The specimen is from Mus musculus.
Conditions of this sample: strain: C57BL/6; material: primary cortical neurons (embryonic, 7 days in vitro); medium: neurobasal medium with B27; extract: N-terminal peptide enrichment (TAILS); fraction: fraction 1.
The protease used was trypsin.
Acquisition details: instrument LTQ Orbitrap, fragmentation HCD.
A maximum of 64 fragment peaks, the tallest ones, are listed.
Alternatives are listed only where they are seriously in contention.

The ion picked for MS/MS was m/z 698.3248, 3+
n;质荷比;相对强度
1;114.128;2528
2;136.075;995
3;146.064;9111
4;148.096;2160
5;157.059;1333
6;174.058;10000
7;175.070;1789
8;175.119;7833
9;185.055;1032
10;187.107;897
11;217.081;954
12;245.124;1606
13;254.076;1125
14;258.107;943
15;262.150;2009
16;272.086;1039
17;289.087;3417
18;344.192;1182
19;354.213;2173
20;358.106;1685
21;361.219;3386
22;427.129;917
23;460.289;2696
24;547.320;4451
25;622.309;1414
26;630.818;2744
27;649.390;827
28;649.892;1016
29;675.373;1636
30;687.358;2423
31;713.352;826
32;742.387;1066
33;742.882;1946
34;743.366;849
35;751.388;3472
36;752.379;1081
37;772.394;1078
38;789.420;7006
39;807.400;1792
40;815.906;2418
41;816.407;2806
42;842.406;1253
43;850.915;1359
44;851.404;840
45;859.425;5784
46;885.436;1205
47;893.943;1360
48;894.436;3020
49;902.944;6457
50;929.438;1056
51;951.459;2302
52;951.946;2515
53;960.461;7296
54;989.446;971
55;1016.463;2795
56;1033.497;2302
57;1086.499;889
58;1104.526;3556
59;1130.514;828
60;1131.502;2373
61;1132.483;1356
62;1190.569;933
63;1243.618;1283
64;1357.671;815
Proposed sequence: [Acetyl]-MDSSEQLRAEDNQSVVSR, 99%
Modified residues: acetylation on the N-terminus
Chemical formula: C82H137N27O35S
Monoisotopic mass: 2091.9491 Da
Precursor mass error: +1.7 ppm
Explained intensity: 82%
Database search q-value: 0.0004
Protein match: Islet cell autoantigen 1-like protein (Ica1l, Q3TY65)
Taxon: Mus musculus
Precursor neutral mass: 2091.953 Da
Residues whose order the peaks leave open: E10-D11
Peak assignments: 174.06 is b1, 146.06 is a1, 175.12 is y1, 960.46 is y17(2+), 789.42 is y7, 902.94 is y16(2+), 859.43 is y15(2+), 547.32 is y5, 1104.53 is y10, 751.39 is y13(2+), 289.09 is b2, 361.22 is y3, 894.44 is y16-17(2+), 816.41 is y14(2+) 13C, 1016.46 is y9-17, 630.82 is y11(2+), 460.29 is y4, 951.95 is y17-17(2+), 687.36 is y12(2+), 815.91 is y14(2+), 951.46 is y17-18(2+), 1033.50 is y9, 262.15 is y2, 742.88 is y13-17(2+), 807.40 is y14-17(2+), 175.07 is internal SS, 358.11 is b3-18, 675.37 is y6, 245.12 is y2-17, 622.31 is y11-17(2+), 893.94 is y16-18(2+), 850.92 is y15-17(2+), 157.06 is internal SS-18, 1243.62 is y11-17, 344.19 is y3-17, 772.39 is y7-17, 742.39 is y13-18(2+), 989.45 is b8, 217.08 is internal SE, 258.11 is internal EQ, 187.11 is internal SV, 1086.50 is y10-18